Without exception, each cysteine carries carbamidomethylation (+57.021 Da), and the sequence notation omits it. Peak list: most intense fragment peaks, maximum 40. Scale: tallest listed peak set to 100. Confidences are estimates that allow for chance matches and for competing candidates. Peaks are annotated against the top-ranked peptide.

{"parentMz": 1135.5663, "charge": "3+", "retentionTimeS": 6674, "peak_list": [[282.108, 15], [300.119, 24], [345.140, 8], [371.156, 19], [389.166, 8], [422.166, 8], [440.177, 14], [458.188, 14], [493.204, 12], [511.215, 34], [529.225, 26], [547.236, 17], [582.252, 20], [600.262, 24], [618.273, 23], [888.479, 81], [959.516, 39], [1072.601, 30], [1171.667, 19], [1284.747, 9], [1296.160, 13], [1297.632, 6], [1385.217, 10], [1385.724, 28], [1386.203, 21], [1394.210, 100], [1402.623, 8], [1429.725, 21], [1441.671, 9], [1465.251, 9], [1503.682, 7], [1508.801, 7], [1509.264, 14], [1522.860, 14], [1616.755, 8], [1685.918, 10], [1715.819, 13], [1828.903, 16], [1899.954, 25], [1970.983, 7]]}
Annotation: 888.48 (y9), 959.52 (y10), 1072.60 (y11), 1171.67 (y12), 1284.75 (y13), 1522.86 (y15), 1685.92 (y16), 1296.16 (y23^2), 1394.21 (y25^2), 1429.73 (y26^2), 1465.25 (y27^2), 389.17 (b4), 547.24 (b6), 618.27 (b7), 1385.22 (y25-H2O^2), 300.12 (b3-H2O), 371.16 (b4-H2O), 458.19 (b5-H2O), 529.23 (b6-H2O), 600.26 (b7-H2O), 1385.72 (y25-H2O^2 M+1)
Best hit: DTTASAAPVGNFYYNFYHTLVLAPATSNTVAK - good
PTMs: none; Molecular formula: C156H230N38O48; Explained intensity: 68%; Backbone bonds with an ion: 12 of 31; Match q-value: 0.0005; Protein: Flavoprotein (EHO51_11415, A0A3G8M7X4); Measured neutral mass: 3403.677 Da

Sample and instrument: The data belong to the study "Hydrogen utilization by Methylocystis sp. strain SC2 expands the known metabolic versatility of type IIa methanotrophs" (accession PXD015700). The sample was sourced from Methylocystis hydrogenophila. Digestion was done with trypsin. Mass spectrometer used: Q Exactive.